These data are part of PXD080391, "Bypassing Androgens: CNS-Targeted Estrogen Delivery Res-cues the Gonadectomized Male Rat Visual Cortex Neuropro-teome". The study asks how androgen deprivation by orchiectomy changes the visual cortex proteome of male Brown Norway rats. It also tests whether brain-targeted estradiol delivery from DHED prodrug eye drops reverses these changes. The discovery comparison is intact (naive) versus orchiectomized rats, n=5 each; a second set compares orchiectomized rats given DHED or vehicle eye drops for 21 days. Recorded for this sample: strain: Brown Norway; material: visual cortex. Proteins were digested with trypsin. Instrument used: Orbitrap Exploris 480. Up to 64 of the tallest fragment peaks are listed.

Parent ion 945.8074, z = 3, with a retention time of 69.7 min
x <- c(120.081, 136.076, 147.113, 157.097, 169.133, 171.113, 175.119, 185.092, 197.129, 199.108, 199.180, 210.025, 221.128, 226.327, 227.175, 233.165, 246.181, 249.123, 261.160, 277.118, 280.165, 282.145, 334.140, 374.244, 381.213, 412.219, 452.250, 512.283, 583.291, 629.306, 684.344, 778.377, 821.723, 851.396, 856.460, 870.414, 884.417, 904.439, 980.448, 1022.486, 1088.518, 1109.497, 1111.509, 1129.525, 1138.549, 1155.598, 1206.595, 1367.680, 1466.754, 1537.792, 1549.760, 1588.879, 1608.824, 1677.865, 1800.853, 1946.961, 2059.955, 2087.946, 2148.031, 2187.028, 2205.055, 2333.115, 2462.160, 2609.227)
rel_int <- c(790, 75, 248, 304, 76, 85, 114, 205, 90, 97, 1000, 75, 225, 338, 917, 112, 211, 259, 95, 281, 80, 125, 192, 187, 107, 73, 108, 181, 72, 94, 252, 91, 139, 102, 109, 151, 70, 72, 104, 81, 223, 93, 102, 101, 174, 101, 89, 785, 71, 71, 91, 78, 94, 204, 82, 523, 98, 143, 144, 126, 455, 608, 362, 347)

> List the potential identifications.
LLFEGAGSNPGDKTLEDRFFEHEVK (0.99)

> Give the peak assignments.
imm F 120.081
y1 147.113
a2 199.180
b2 227.175
int. LF-CO 233.165
y2 246.181
int. FE-CO 249.123
int. LF 261.160
int. FE 277.118
int. FEG 334.140
b3 374.244
y4 512.283
y23+++ 870.414
y17-NH3++ 1022.486
y20++ 1138.549
y9 1206.595
y12 1549.760
y13 1677.865
y16 1946.961
y18 2148.031
y19-H2O 2187.028
y19 2205.055
y21 2333.115
y22 2462.160
y23 2609.227